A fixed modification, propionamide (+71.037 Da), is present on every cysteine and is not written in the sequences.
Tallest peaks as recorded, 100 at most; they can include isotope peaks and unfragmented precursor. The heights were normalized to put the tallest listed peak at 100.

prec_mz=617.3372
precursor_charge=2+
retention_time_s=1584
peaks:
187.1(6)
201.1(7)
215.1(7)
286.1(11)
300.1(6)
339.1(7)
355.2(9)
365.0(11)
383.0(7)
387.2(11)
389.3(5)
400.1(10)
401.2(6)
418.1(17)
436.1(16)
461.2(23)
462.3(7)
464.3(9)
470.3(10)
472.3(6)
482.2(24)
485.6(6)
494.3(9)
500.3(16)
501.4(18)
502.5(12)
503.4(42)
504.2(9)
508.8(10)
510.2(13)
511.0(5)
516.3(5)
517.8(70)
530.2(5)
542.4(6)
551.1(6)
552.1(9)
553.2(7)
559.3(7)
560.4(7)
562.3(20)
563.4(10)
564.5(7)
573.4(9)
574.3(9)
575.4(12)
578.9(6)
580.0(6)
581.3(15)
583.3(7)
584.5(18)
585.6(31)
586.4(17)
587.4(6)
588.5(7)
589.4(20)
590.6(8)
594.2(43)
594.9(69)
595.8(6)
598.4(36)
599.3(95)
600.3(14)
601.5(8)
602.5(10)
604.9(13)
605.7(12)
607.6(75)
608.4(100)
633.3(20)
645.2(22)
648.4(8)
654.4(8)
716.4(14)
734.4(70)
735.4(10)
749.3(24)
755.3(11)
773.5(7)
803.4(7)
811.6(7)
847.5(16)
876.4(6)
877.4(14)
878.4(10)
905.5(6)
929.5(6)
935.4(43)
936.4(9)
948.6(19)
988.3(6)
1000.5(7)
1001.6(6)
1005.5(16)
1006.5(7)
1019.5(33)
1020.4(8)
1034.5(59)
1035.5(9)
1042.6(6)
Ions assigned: 187.1 a2; 215.1 b2; 286.1 b3; 387.2 b4 or y3-NH3; 461.2 y4; 462.3 y4 isotope; 472.3 a5; 500.3 b5; 562.3 y5; 573.4 a6; 583.3 b6-H2O; 608.4 p-H2O++; 633.3 y6; 654.4 b7-H2O; 716.4 y7-H2O; 734.4 y7; 735.4 y7 isotope; 773.5 b8; 847.5 y8; 948.6 y9; 1019.5 y10; 1020.4 y10 isotope
Rank 1: TLATITATGQEK - almost certain, 99%
Elemental formula: C52H92N14O20
Monoisotopic mass: 1232.6612 Da
Precursor mass error: -1.1 ppm
Matched intensity: 26%
Cleavages seen: 7 of 11
Observed mass: 1232.660 Da
Order not fixed by the main ion series: T1-L2, G9-K12

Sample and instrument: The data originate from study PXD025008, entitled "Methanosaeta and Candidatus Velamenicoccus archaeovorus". The sample: run type: fraction series; organism: Methanosaeta and Candidatus Velamenicoccus archaeovorus (enrichment culture); material: cells; medium: methanogenic medium with limonene as carbon source; extract: 10 000 S pellet (10kS cells); fraction: gel slice 10. Proteolysis: trypsin. The fragmentation method was CID, and the measurements were made on LTQ Orbitrap Velos. Fragment m/z values are accurate only to about 0.5.